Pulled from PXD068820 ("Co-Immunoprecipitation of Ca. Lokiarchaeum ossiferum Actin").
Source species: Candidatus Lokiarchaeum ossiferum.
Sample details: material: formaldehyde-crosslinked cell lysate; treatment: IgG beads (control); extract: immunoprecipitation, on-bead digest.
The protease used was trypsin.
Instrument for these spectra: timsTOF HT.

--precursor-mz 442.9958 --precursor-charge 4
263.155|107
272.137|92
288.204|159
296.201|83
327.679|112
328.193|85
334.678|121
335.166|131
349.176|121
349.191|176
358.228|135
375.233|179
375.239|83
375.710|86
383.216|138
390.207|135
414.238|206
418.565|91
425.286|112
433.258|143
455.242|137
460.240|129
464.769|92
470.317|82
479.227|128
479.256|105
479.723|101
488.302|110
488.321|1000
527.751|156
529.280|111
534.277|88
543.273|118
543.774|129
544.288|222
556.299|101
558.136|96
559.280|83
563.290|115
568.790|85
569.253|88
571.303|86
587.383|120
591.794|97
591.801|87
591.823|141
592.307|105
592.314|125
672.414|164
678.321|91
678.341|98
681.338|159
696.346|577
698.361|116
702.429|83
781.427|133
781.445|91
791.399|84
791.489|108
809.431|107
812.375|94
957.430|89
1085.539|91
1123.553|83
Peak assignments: 488.321 [y4], 696.346 [b6], 375.233 [y3], 681.338 [internal PEFGHI], 455.242 [internal FGHI], 543.774 [b9^2+ isotope], 587.383 [y5], 543.273 [b9^2+], 809.431 [b7], 592.307 [b10^2+ isotope], 678.341 [b6-18], 1085.539 [b9], 534.277 [b9-18^2+], 591.801 [b10^2+], 559.280 [b5], 470.317 [y4-18]
Sequences that fit:
#1 KPEFGHIFEPVLLSR (99%)
Calculated mass: 1767.9672 Da
Precursor error: -7.4 ppm
From protein: PhzF family phenazine biosynthesis protein (NEF87_003860, A0ABY6HVL9)
Location: 139-153
Taxon: Candidatus Lokiarchaeum
Order not shown by the fragments: K1-G5, F8-E9, L13-R15